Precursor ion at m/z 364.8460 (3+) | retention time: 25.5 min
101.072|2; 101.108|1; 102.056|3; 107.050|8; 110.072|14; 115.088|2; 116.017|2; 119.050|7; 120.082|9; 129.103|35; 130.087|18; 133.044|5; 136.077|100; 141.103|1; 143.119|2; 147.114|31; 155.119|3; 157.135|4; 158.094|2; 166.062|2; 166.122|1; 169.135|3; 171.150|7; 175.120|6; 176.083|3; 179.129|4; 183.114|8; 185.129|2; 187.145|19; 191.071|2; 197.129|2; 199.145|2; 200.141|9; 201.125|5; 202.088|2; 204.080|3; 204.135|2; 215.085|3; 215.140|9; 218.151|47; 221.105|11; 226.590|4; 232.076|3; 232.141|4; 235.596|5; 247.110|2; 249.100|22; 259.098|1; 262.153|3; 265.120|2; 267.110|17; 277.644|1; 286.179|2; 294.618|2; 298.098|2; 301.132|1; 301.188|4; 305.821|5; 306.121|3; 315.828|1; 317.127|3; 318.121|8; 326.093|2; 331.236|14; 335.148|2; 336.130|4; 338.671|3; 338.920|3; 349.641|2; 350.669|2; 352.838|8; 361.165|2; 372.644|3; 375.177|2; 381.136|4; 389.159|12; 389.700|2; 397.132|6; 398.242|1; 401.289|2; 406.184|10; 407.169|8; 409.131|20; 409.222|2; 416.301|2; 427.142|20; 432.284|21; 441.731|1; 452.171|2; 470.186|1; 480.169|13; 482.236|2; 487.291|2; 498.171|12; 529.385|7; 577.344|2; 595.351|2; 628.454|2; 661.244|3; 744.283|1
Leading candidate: Q(+0.98)HC(+57.02)AYTIAK
Posterior probability: 0.99
Not ruled out: nothing close
Modifications: deamidation on Q1 and carbamidomethylation on C3; Formula: C47H73N13O15S; Error: +8.4 ppm; Intensity explained: 65%; Cleavages seen: 7 of 8; Species: Homo sapiens; Precursor neutral mass: 1091.516 Da; Order not shown by the fragments: Q1-H2
Fragment ions: {"immonium K": 101.108, "a1": 102.056, "immonium H": 110.072, "y1-H2O": 129.103, "y1-NH3": 130.087, "immonium C(cam)": 133.044, "immonium Y": 136.077, "y1": 147.114, "int. IA-CO": 157.135, "y3++": 166.122, "int. IA": 185.129, "int. TI-CO": 187.145, "int. TI-H2O": 197.129, "y2-H2O": 200.141, "y2-NH3": 201.125, "int. C(+57.02)A-CO": 204.080, "int. TI": 215.140, "y2": 218.151, "int. C(+57.02)A": 232.076, "int. YT-H2O": 247.110, "b2-H2O": 249.100, "int. YT": 265.120, "b2": 267.110, "int. TIA": 286.179, "int. HC(+57.02)": 298.098, "y3": 331.236, "b6-H2O++": 372.644, "b3-H2O": 409.131, "b3": 427.142, "y4": 432.284, "b4-H2O": 480.169, "y5": 595.351, "b5": 661.244, "b6-H2O": 744.283}

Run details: The sample was obtained from Homo sapiens. Conditions of this sample: method: Q Exactive, LC-MS/MS. Peptides were generated by digestion with trypsin. The fragmentation method was HCD.